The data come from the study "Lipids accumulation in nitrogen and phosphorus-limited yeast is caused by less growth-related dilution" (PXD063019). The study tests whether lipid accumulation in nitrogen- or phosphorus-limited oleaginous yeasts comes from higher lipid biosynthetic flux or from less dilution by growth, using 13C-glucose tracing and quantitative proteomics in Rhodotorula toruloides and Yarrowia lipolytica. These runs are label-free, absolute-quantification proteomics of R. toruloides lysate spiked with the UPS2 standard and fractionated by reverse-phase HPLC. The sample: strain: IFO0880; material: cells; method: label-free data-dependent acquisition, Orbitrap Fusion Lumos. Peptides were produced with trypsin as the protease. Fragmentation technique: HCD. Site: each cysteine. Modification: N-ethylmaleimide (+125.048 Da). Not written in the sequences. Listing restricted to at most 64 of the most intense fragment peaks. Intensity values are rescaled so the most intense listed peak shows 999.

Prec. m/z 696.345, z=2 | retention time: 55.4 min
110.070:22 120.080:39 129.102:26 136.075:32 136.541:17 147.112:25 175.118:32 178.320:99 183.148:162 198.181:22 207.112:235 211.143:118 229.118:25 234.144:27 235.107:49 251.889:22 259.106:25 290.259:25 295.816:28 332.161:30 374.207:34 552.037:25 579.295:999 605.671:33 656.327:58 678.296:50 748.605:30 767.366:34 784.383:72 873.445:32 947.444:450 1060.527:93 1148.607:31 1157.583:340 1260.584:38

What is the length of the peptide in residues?
It has 12 residues.

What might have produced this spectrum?
* SFPIYQSSTFSK (confidence 99%)

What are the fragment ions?
* 147.112 = y1
* 234.144 = y2
* 656.327 = y6
* 784.383 = y7
* 947.444 = y8
* 1060.527 = y9
* 1157.583 = y10
* 579.295 = y10++
* 235.107 = b2
* 332.161 = b3
* 129.102 = y1-H2O
* 207.112 = a2
* 183.148 = internal PI-CO
* 211.143 = internal PI
* 374.207 = internal PIY
* 120.080 = imm. F
* 136.075 = imm. Y

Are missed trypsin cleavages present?
There are none.